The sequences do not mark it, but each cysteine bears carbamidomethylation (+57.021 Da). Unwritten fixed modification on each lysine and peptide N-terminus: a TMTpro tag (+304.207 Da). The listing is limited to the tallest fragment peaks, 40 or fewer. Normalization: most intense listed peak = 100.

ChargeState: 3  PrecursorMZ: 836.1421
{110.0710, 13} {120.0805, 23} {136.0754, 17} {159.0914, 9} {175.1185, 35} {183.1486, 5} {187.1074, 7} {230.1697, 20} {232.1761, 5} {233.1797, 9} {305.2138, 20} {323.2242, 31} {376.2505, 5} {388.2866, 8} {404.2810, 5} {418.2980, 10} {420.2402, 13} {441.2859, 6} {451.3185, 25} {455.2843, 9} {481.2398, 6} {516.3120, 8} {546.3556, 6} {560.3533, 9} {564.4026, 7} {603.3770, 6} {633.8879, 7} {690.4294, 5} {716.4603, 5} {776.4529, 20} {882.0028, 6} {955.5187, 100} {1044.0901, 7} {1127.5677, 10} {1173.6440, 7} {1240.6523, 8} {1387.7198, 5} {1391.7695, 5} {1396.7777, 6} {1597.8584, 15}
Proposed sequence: DGKPLFLGDPNVELLDR, 0.99
Calculated monoisotopic mass: 2505.4088 Da
Mass error: -1.7 ppm
Bonds covered: 9 of 16
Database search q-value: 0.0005
Protein's organism: Homo sapiens
Order not fixed by the main ion series: G2-K3, P4-L5, G8-D9, P10-N11, V12-E13, L14-D16
Peak annotations:
{110.0710, 13}(?) {120.0805, 23}(imm F) {136.0754, 17}(?) {159.0914, 9}(?) {175.1185, 35}(y1+) {183.1486, 5}(?) {187.1074, 7}(?) {230.1697, 20}(?) {232.1761, 5}(?) {233.1797, 9}(?) {305.2138, 20}(intact tag) {323.2242, 31}(?) {376.2505, 5}(?) {388.2866, 8}(?) {404.2810, 5}(?) {418.2980, 10}(?) {420.2402, 13}(b1+) {441.2859, 6}(?) {451.3185, 25}(?) {455.2843, 9}(b3++) {481.2398, 6}(?) {516.3120, 8}(y4+) {546.3556, 6}(?) {560.3533, 9}(b5++) {564.4026, 7}(?) {603.3770, 6}(?) {633.8879, 7}(b6++) {690.4294, 5}(b7++) {716.4603, 5}(?) {776.4529, 20}(b9++) {882.0028, 6}(b11++) {955.5187, 100}(y8+) {1044.0901, 7}(y16++) {1127.5677, 10}(y10+) {1173.6440, 7}(?) {1240.6523, 8}(y11+) {1387.7198, 5}(y12+) {1391.7695, 5}(?) {1396.7777, 6}(?) {1597.8584, 15}(y14+)

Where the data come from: organism=Homo sapiens. The digest was prepared with trypsin. Instrument: Orbitrap Exploris 480, HCD.